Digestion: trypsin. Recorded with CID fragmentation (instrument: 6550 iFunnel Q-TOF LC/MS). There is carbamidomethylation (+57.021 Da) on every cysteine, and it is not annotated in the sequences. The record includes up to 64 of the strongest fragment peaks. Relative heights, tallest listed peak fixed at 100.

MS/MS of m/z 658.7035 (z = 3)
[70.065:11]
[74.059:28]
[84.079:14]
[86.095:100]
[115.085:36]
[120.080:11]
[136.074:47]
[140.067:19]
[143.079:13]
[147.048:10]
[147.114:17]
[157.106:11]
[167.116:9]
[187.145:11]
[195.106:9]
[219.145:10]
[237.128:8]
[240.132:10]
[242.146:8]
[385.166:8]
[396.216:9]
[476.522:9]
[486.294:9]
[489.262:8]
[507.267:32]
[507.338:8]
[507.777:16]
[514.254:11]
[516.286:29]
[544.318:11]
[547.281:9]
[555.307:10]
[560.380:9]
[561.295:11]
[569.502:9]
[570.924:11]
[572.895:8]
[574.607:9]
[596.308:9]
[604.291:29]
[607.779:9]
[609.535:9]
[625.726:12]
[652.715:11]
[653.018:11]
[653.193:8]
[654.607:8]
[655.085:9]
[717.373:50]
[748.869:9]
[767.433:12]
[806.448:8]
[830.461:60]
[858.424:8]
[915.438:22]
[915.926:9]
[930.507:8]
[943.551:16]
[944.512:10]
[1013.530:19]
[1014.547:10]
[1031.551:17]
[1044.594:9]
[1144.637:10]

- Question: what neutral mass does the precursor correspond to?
  From (m/z − 1.00728) × 3 we get 1973.089 Da.

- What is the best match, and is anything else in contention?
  {"ILRPDATYTILIDNVEK": 0.99}

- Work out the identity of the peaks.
  86.095 (imm L/I) | 830.461 (y7) | 717.373 (y6) | 136.074 (imm Y) | 507.267 (b9-H2O 2+) | 516.286 (b9 2+) | 604.291 (y5) | 74.059 (imm T) | 1013.530 (b9-H2O) | 1031.551 (b9) | 147.114 (y1) | 943.551 (y8) | 767.433 (b7) | 653.018 (precursor-NH3 3+) | 70.065 (imm P) | 1144.637 (b10) | 1044.594 (y9) | 930.507 (b8) | 489.262 (y4)

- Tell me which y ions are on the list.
  y1, y4, y5, y6, y7, y8 and y9.

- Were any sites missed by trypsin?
  None.

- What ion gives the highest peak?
  That's imm L/I at m/z 86.095, in other words the immonium ion of leucine or isoleucine.